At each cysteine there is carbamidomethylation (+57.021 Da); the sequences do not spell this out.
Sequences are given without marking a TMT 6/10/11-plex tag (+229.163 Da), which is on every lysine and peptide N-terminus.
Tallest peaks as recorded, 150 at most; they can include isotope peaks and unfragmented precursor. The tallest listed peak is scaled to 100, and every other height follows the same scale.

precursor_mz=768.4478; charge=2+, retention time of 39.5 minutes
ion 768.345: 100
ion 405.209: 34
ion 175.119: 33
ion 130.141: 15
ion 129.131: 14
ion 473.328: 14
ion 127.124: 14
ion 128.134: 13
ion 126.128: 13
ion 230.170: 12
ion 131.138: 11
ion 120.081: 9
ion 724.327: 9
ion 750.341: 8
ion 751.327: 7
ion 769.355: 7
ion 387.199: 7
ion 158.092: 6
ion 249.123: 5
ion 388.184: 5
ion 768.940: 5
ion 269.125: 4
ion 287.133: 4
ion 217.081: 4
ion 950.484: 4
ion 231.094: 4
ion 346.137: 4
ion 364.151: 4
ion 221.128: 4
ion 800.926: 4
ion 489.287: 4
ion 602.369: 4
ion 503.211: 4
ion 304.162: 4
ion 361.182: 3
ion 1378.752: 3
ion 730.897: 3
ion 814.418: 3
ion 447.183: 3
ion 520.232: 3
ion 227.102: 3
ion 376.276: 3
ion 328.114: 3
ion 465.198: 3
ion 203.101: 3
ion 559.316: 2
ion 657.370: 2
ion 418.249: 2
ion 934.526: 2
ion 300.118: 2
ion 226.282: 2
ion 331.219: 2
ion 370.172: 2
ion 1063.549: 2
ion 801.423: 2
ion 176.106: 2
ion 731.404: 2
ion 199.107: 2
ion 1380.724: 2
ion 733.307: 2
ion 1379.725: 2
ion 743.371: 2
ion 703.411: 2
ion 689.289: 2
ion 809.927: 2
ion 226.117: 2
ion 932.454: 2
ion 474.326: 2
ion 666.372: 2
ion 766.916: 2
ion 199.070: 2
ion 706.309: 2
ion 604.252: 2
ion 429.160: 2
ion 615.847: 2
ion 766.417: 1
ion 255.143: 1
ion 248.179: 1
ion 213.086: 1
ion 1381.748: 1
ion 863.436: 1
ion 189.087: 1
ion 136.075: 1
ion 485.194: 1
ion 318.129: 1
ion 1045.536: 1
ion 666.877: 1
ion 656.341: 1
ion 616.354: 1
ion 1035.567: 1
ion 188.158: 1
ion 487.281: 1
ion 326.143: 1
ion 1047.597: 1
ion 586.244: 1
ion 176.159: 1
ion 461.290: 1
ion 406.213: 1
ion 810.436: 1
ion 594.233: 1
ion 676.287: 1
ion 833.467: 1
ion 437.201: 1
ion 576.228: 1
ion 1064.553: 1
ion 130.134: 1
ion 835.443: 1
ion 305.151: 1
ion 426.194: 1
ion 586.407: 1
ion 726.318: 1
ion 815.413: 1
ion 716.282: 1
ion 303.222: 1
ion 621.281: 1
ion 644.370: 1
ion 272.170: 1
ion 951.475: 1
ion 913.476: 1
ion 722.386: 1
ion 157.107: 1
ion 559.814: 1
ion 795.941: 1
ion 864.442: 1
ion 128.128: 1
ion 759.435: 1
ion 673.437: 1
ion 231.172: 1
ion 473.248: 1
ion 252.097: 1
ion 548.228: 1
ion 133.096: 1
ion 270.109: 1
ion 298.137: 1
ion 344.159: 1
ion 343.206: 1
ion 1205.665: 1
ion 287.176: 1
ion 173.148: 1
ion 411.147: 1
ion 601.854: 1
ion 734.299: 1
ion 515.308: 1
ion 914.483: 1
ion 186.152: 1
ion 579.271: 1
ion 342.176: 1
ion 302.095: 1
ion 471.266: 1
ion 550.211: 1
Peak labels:
- 376.276: y1 +K
- 473.328: y2 +P
- 586.407: y3 +L
- 673.437: y4 +S
- 833.467: y5 +C
- 934.526: y6 +T
- 1047.597: y7 +L
- 1205.665: y9 +SA
- 331.219: b1 +T
- 418.249: b2 +S
- 489.287: b3 +A
- 602.369: b4 +L
- 703.411: b5 +T
- 863.436: b6 +C
- 950.484: b7 +S
- 1063.549: b8 +L
- 515.308: y7-H2O++
- 471.266: b3-H2O
- 932.454: b7-H2O
- 1045.536: b8-H2O
- 303.222: a1
- 461.290: a3
- 1035.567: a8
- 759.435: precursor-H2O++
- 230.170: whole tag
- 126.128: tag reporter
- 127.124: tag reporter
- 128.128: tag reporter
- 128.134: tag reporter
- 129.131: tag reporter
- 130.134: tag reporter
- 130.141: tag reporter
- 131.138: tag reporter
- 231.172: whole tag M+1
- 864.442: b6 M+1
- 1064.553: b8 M+1
Sequence: TSALTCSLPK [probable]
PTMs: only the fixed ones
Molecular formula: C61[13C]8H120N14[15N]2O20S
Calculated monoisotopic mass: 1534.8795 Da
Mass error: +1.0 ppm
Intensity explained: 27%
Cleavages seen: 9 of 9
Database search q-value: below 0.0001
Measured neutral mass: 1534.881 Da

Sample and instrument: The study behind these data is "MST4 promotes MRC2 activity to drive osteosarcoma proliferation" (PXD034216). organism=Homo sapiens. The sample: strain: SaOS-2; material: osteosarcoma cells; tmt mix: MST4 overexpression and empty vector control, three replicates each. Digestion was done with trypsin. Recorded with HCD fragmentation (instrument: Orbitrap Fusion).